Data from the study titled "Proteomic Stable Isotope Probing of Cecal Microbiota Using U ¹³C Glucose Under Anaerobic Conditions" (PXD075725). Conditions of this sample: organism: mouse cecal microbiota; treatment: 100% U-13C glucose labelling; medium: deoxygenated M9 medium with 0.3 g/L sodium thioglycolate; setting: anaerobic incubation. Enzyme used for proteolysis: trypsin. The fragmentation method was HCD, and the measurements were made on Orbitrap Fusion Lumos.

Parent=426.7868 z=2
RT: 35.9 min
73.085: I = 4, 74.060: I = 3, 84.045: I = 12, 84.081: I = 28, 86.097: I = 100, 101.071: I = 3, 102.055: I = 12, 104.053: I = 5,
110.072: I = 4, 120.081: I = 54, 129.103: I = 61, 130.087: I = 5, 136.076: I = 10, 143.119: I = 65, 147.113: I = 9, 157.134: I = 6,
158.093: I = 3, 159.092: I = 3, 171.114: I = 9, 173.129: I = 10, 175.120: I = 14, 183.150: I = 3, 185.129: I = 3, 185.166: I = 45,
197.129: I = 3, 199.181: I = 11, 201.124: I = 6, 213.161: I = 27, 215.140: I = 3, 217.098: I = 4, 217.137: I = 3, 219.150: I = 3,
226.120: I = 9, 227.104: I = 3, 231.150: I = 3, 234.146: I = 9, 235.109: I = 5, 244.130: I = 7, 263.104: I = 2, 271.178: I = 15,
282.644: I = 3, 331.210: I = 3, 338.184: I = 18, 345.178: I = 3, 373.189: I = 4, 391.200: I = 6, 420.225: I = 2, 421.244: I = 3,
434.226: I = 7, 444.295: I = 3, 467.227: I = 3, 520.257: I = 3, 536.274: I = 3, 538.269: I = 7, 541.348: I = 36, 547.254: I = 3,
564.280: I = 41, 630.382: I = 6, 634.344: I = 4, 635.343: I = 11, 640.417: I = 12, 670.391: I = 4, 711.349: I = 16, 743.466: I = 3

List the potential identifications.
VIVPLVGR (very strong)

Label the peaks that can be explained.
ion	m/z
y1	175.120
y3	331.210
y4	444.295
y5	541.348
y5^2+	271.178
y6	640.417
b2	213.161
y1-NH3	158.093
a2	185.166
immonium L/I	86.097

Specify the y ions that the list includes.
y1, y3, y4, y5 and y6.

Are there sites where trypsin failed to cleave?
No site was missed.